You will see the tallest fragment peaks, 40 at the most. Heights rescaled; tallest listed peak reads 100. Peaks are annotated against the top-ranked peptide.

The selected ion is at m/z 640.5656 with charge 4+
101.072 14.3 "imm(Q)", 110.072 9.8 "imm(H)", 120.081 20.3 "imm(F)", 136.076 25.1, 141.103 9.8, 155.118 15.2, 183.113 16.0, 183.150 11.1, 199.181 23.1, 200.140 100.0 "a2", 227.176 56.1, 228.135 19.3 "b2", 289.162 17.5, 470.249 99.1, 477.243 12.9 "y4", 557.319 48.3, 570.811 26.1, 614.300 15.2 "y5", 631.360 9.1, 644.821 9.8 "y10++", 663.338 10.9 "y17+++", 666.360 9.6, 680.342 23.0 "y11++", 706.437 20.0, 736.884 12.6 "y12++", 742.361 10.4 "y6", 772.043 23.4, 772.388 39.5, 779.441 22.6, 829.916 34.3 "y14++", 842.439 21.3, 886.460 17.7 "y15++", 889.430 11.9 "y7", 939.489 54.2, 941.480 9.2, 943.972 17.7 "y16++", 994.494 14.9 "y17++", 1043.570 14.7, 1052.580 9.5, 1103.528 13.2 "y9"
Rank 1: NIQDTTDLDAIAK(+57.02)DVFQHSQSR
Reliability: fairly high, 90%
PTMs: carbamidomethylation on K13; Molecular formula: C107H171N33O40; Calculated mass: 2558.2361 Da; Backbone bonds with an ion: 13 of 21; Organism: Gallus gallus; Precursor neutral mass: 2558.233 Da

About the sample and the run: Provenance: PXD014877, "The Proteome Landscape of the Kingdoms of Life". The sample: organism: Gallus gallus; fraction: high-pH fraction 7. Digestion of the proteins employed trypsin. Acquisition: HCD on Q Exactive.